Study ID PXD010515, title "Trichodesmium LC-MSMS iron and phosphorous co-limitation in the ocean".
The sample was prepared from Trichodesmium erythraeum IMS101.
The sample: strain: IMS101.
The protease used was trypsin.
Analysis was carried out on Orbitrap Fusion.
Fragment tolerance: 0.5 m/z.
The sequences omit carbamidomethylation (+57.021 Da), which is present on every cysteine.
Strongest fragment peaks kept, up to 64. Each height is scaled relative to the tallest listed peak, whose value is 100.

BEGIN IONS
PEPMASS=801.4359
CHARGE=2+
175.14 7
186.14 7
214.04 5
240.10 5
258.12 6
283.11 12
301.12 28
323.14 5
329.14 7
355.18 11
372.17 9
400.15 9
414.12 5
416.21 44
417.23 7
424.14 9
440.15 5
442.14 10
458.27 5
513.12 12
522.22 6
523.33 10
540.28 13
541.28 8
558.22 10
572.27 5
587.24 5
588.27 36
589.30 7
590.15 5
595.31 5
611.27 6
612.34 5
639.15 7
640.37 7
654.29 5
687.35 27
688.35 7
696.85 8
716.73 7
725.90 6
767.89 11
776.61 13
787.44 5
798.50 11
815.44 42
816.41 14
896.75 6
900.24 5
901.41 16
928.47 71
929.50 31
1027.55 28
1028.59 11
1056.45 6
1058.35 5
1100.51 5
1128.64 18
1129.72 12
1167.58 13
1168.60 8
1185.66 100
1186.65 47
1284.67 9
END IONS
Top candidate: RGDIVVFNPTNELK - confident
Modified residues: none | Precursor error: -0.0 ppm | Share of listed intensity explained: 21% | Bond coverage: 6 of 13 | From protein: Signal peptidase I (Tery_2178, Q113B5) | Protein's organism: Trichodesmium erythraeum
What each peak is: 815.44 = y7, 301.12 = a3, 901.41 = b8, 816.41 = y7 isotope, 513.12 = a5, 442.14 = b4, 523.33 = b5-H2O, 424.14 = b4-H2O, 372.17 = y3-NH3, 640.37 = b6, 186.14 = a2, 329.14 = b3, 787.44 = b7, 214.04 = b2, 414.12 = a4, 587.24 = y5-NH3